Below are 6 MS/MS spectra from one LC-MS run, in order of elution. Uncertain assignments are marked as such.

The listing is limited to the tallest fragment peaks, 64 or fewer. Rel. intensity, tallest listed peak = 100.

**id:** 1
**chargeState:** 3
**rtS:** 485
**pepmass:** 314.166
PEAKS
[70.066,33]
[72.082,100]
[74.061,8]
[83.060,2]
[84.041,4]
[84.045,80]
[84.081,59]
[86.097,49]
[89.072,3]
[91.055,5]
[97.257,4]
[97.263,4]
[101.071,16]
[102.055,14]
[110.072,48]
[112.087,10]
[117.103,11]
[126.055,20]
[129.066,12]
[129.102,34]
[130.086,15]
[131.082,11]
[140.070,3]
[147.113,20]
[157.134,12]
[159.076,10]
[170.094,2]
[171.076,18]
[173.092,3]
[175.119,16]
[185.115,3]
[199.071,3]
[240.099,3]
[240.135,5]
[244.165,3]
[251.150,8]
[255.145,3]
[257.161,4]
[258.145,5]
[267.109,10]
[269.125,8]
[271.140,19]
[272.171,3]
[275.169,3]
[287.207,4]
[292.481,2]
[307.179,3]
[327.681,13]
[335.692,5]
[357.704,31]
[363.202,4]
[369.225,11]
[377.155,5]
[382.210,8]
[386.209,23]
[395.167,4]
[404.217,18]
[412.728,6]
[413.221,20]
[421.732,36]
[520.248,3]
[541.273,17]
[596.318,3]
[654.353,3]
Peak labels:
y_1: 147.11
y_1^2: 74.06
y_2: 275.17
y_3: 404.22
y_4: 541.27
y_4^2: 271.14
y_5: 654.35
y_5^2: 327.68
y_6^2: 363.20
y_1-18: 129.10
y_1-17: 130.09
y_2-18: 257.16
y_2-17: 258.15
y_3-18: 386.21
b_2-17: 199.07
b_3-18: 269.13
b_4-18: 382.21
b_5-17: 520.25
a_1: 101.07
int HEQ-18: 377.16
int HEQ: 395.17
E-18 immonium: 84.05
K-17 immonium: 84.08
L/I immonium: 86.10
E immonium: 102.06
H immonium: 110.07
Call: QSALHEQK
Posterior probability: 0.99
Alternatives: none close
Elemental formula: C39H65N13O14; Cleavages seen: 6 of 7; Observed mass: 939.476 Da; Cleavage: one end was not made by the enzyme; Order not fixed by the main ion series: Q1-S2

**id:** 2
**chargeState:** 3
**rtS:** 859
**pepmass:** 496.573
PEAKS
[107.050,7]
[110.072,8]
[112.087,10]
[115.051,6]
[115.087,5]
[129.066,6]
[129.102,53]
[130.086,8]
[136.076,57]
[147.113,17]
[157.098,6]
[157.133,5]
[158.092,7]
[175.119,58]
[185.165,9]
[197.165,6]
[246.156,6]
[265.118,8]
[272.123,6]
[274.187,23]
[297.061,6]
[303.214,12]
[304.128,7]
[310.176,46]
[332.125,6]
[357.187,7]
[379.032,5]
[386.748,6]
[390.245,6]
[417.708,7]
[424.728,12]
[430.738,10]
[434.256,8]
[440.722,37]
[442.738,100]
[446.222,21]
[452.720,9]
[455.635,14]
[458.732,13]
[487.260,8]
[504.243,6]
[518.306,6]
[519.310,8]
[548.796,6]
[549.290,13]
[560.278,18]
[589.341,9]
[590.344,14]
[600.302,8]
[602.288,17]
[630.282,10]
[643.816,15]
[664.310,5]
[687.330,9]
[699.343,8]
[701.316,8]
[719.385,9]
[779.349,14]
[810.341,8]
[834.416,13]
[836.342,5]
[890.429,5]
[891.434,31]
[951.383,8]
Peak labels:
y_1: 175.12
y_5: 602.29
y_6: 699.34
y_9^2: 548.80
y_10^2: 600.30
y_11^2: 643.82
y_12^2: 687.33
b_2: 115.05
y_1-17: 158.09
R-17 immonium: 112.09
Call: GGSSCLRQPPSQDR
Posterior probability: 0.90
Alternatives: none close
Elemental formula: C58H98N22O22S; Cleavages seen: 7 of 13; Organism: Homo sapiens; Observed mass: 1486.697 Da; Order not fixed by the main ion series: L6-Q8, P10-D13

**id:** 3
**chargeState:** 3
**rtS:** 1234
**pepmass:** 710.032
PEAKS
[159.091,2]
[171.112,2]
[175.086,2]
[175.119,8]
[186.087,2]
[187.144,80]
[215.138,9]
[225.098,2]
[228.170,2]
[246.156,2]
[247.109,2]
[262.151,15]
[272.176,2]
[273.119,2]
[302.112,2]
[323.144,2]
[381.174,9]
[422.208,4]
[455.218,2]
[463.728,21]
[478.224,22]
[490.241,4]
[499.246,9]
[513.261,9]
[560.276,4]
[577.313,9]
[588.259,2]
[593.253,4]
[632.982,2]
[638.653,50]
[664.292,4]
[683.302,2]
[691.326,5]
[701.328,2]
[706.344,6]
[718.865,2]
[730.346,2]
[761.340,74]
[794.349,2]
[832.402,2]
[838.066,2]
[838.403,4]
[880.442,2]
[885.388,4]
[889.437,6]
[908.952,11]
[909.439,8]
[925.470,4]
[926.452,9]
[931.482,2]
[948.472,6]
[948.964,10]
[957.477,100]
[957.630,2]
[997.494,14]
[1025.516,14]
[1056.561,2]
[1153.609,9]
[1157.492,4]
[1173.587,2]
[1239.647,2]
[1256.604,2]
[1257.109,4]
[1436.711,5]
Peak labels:
y_1: 175.12
y_2: 262.15
y_4: 478.22
y_5: 593.25
y_6: 664.29
y_7: 761.34
y_7^2: 381.17
y_8: 889.44
y_15^2: 880.44
y_16^2: 908.95
y_17^2: 957.48
y_17^3: 638.65
b_2: 215.14
b_11: 1239.65
y_17-18^2: 948.47
y_17-17^2: 948.96
a_2: 187.14
int VK: 228.17
int PGM(diox)NR: 588.26
Call: TLPGM(diox)NRPIQVKPADSESR
Posterior probability: 0.80
Alternatives: none close
Observed mass: 2127.074 Da

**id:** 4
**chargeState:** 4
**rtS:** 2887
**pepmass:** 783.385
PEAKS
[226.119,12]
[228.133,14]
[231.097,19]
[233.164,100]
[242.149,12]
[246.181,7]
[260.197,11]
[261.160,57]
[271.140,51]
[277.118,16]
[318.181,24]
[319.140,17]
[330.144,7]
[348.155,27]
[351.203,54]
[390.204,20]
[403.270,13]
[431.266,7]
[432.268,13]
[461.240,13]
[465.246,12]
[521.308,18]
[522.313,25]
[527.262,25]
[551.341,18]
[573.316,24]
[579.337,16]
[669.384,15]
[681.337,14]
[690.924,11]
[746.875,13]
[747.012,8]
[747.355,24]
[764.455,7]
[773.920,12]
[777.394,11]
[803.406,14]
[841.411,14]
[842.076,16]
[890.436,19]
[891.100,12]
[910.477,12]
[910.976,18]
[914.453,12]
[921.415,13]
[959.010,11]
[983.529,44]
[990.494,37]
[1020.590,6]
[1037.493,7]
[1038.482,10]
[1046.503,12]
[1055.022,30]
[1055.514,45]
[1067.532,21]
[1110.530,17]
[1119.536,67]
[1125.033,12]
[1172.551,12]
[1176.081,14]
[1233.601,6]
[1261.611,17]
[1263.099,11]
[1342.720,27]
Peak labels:
y_2: 246.18
y_6: 681.34
y_10: 1067.53
y_14^2: 746.88
y_15^2: 803.41
y_17^2: 910.48
y_18^2: 990.49
y_19^2: 1055.02
y_20^2: 1119.54
y_21^2: 1176.08
y_23^2: 1261.61
y_23^3: 841.41
y_24^3: 890.44
b_2: 261.16
b_3: 390.20
b_4: 461.24
y_19-17^2: 1046.50
y_20-18^2: 1110.53
a_2: 233.16
int AFV: 318.18
int FGN: 319.14
int FEA-18: 330.14
int FEA: 348.16
y_17^2 isotope: 910.98
Call: LFEAFGNIEEC(cam)TILRGPDGNSKGC(cam)AFVK via the M+1 peak
Posterior probability: 0.98
Alternatives: none close
Elemental formula: C137H213N37O43S2; Cleavages seen: 14 of 27; Organism: Homo sapiens; Observed mass: 3129.511 Da (M+1 peak); Order not fixed by the main ion series: L1-F2, G6-N7, T12-I13, R15-D18, G19-K22, G23-F26, V27-K28

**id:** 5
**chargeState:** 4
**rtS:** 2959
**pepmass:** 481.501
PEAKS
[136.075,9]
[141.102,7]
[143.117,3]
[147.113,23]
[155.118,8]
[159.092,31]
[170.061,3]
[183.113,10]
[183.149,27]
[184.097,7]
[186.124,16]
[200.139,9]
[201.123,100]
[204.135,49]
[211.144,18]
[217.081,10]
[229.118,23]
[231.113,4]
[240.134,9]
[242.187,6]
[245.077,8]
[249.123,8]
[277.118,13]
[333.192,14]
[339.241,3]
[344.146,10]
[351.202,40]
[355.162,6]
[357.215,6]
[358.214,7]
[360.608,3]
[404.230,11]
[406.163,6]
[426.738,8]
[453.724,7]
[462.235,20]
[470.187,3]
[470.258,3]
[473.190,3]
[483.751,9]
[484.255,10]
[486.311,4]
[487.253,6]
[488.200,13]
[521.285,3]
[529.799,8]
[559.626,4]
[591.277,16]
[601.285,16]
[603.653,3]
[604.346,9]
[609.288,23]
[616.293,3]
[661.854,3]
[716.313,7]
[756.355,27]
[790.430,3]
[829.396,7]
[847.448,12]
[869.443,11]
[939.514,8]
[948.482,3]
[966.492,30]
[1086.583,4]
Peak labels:
y_1: 147.11
y_2: 204.14
y_3: 351.20
y_5: 609.29
y_6: 756.36
y_7: 869.44
y_8: 966.49
y_8^2: 483.75
y_10^2: 604.35
y_11^2: 661.85
y_13^2: 790.43
b_2: 229.12
b_3: 344.15
b_4: 473.19
b_5: 601.29
b_6: 716.31
b_7: 829.40
y_2-18: 186.12
y_3-18: 333.19
y_4-18: 462.24
y_5-18: 591.28
y_8-18: 948.48
a_2: 201.12
int PL-28: 183.15
int PL: 211.14
int DE-28: 217.08
int LK: 242.19
int DE: 245.08
int FE-28: 249.12
int FE: 277.12
int LKP: 339.24
int KDL: 357.22
int PLF: 358.21
int FEE: 406.16
int KPLF: 486.31
int PLFE: 487.25
int DEKD: 488.20
y_8^2 isotope: 484.26
Call: N(deam)LDEKDLKPLFEEFGK
Posterior probability: 0.98
Alternatives: none close
Elemental formula: C88H135N19O29; Cleavages seen: 13 of 15; Organism: Homo sapiens; Observed mass: 1921.975 Da; Order not fixed by the main ion series: N1-L2

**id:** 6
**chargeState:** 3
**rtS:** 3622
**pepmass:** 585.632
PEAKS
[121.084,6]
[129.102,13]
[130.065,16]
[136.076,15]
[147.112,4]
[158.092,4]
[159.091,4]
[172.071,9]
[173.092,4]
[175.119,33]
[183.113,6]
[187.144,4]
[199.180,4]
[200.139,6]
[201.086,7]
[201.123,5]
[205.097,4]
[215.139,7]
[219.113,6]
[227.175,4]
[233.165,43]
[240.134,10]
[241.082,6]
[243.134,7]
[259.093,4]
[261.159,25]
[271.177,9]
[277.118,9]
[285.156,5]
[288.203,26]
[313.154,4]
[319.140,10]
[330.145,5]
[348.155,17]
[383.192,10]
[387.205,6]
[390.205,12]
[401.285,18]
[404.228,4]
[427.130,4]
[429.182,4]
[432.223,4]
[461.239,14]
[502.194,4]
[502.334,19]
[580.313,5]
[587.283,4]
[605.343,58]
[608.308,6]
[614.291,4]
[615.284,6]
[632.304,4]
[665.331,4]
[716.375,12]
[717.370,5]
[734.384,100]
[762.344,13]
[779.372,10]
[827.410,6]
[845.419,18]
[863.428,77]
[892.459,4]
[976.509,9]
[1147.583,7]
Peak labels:
y_1: 175.12
y_2: 288.20
y_3: 401.29
y_4: 502.33
y_5: 605.34
y_6: 734.38
y_7: 863.43
y_7^2: 432.22
y_8: 976.51
y_10: 1147.58
b_2: 261.16
b_3: 390.21
b_4: 461.24
b_5: 608.31
b_6: 665.33
b_7: 779.37
b_8: 892.46
y_1-17: 158.09
y_2-17: 271.18
y_6-18: 716.38
y_6-17: 717.37
y_7-18: 845.42
b_7-17: 762.34
a_2: 233.17
a_5: 580.31
int GN: 172.07
int EA-28: 173.09
int TI-28: 187.14
int IL-28: 199.18
int EA: 201.09
int FG: 205.10
int TI: 215.14
int AF: 219.11
int IL: 227.18
int EE-18: 241.08
int IE: 243.13
int EE: 259.09
int FE: 277.12
int GNI: 285.16
int FGN: 319.14
int FEA-18: 330.15
int FEA: 348.16
Call: LFEAFGNIEECTILR
Posterior probability: 0.99
Alternatives: none close
Elemental formula: C79H123N19O24S; Cleavages seen: 13 of 14; Organism: Homo sapiens; Observed mass: 1753.874 Da; Order not fixed by the main ion series: L1-F2

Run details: organism=Homo sapiens. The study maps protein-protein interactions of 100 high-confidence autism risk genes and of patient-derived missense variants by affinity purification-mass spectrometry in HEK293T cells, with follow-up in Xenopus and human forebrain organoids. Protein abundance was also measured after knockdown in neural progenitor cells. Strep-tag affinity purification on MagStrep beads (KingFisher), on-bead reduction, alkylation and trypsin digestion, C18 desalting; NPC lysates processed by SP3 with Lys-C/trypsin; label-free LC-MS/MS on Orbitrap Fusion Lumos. Recorded for this sample: method: Orbitrap Fusion Lumos, label-free. Digestion protease: trypsin. The data were collected using HCD fragmentation.